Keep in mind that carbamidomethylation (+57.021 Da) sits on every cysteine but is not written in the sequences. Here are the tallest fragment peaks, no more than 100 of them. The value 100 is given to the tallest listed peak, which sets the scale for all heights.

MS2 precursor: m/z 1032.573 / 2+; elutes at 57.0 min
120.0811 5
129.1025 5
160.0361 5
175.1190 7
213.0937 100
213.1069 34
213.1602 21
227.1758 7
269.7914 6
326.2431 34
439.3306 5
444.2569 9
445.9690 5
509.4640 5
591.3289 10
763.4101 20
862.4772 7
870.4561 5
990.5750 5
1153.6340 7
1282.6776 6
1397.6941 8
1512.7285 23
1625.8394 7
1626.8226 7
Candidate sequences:
* VLLLIDDEYKVTAFPATR, probability 0.99
Molecular formula: C96H154N22O28
Calculated monoisotopic mass: 2063.1303 Da
Explained peaks: imm(F) at 120.08, y1 at 175.12, b2 at 213.16, int LL at 227.18, b3 at 326.24, b4 at 439.33, y4 at 444.26, y5 at 591.33, y7 at 763.41, y8 at 862.48, y9 at 990.58, y10 at 1153.63, y11 at 1282.68, y12 at 1397.69, y13 at 1512.73

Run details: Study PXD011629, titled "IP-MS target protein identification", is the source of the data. Experimental condition: material: SDS-PAGE gel band of immunoprecipitate; treatment: immunoprecipitation with monoclonal antibody; extract: antibody pull-down, in-gel digest. Digested with trypsin. Frag. method: HCD.